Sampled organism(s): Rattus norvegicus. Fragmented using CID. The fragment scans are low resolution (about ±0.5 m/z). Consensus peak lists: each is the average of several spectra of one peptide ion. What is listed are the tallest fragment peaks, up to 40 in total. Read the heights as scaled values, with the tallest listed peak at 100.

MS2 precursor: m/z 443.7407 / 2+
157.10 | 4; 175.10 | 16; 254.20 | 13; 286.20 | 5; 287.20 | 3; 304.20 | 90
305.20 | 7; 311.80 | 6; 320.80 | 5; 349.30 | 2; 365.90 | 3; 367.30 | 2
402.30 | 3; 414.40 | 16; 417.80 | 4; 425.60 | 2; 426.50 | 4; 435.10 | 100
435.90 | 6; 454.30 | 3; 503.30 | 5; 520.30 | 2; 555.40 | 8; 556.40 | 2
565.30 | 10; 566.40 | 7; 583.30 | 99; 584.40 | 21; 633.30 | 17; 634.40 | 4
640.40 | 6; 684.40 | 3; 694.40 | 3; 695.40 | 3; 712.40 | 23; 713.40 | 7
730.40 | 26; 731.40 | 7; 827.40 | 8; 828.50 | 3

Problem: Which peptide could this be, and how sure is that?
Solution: RPLSEER [99%]

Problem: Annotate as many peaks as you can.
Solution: y1-H2O at 157.10, y1 at 175.10, b2 at 254.20, y2-H2O at 286.20, y2 at 304.20, b3-H2O at 349.30, y6(2+) at 365.90, b3 at 367.30, precursor-H2O(2+) at 435.10, b4 at 454.30, y4-NH3 at 503.30, y4 at 520.30, a5 at 555.40, b5-H2O at 565.30, b5 at 583.30, b5 M+1 at 584.40, y5 at 633.30, y5 M+1 at 634.40, a6 at 684.40, b6-H2O at 694.40, b6 at 712.40, y6 at 730.40, y6 M+1 at 731.40

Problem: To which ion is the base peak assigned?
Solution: m/z 435.10 = precursor-H2O(2+); the whole peptide after loss of water.

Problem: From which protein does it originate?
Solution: Secretogranin-1 (Chgb, O35314), residues 296 to 302.